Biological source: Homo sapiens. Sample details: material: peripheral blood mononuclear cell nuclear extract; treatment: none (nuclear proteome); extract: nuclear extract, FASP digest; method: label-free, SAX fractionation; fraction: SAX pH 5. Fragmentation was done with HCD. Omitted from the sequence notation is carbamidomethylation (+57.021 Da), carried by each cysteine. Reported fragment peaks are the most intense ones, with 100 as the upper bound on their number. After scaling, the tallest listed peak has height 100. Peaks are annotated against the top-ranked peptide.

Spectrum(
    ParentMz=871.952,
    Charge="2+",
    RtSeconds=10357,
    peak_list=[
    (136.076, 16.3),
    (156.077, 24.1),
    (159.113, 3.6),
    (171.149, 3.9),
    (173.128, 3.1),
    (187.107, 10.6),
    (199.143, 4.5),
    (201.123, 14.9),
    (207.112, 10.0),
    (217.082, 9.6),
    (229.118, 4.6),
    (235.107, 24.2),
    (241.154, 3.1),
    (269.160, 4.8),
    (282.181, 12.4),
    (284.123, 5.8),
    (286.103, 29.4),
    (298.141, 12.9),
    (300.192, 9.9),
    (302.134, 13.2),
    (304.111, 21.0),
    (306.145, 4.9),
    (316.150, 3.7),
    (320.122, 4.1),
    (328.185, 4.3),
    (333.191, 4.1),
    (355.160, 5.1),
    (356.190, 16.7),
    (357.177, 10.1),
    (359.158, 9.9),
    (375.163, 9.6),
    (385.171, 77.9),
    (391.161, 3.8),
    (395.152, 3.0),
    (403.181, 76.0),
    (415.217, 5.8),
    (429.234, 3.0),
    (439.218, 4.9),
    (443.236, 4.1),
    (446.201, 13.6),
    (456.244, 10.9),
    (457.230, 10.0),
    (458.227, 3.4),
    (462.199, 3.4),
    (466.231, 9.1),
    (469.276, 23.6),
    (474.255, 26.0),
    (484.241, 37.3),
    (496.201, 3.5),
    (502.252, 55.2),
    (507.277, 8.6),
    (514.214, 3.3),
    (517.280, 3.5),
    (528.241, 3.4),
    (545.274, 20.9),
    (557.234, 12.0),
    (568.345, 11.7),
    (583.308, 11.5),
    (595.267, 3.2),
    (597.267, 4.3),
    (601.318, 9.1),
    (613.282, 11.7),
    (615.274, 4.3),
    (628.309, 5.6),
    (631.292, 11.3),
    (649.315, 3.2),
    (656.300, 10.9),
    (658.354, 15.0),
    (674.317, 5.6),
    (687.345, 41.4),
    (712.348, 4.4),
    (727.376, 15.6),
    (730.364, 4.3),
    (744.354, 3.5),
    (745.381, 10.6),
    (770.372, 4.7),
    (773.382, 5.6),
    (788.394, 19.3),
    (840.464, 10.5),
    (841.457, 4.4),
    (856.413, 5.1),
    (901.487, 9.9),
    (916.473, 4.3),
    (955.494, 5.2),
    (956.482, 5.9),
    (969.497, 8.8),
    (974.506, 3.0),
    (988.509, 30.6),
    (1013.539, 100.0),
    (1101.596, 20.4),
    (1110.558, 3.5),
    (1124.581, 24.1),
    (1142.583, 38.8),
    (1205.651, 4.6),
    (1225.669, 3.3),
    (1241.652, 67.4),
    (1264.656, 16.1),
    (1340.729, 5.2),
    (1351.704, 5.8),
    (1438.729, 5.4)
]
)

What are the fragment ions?
y1 = 156.077; y2 = 269.160; y3 = 356.190; y4 = 469.276; y5 = 568.345; y9 = 1013.539; y9^2+ = 507.277; y10 = 1142.583; y11 = 1241.652; y12 = 1340.729; b2 = 187.107; b3 = 302.134; b4 = 403.181; b5 = 502.252; b6 = 601.318; b7 = 730.364; y10-18 = 1124.581; b3-18 = 284.123; b4-18 = 385.171; b5-18 = 484.241; b6-18 = 583.308; b7-18 = 712.348; a2 = 159.113; a5 = 474.255; internal VV-28 = 171.149; internal TV-28 = 173.128; internal VV = 199.143; internal TV = 201.123; internal DT = 217.082; internal VE = 229.118; internal TVV-18 = 282.181; internal SDT-18 = 286.103; internal DTV-18 = 298.141; internal TVV = 300.192; internal SDT = 304.111; internal DTV = 316.150; internal VVE = 328.185; internal PYN = 375.163; internal DTVV = 415.217; internal TVVE = 429.234; internal PYNA = 446.201; internal PYNAV = 545.274; internal PYNAVL = 658.354; Y immonium = 136.076

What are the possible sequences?
  VSDTVVEPYNAVLSIH, confident, 99%

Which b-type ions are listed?
b2, b3, b4, b5, b6 and b7.

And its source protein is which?
Tubulin beta-1 chain (TUBB1, Q9H4B7), residues 175 to 190.

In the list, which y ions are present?
y1, y2, y3, y4, y5, y9, y10, y11 and y12.

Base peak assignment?
The peak at m/z 1013.539 is the ion y9, which here means the last 9 residues (PYNAVLSIH), charge 1+.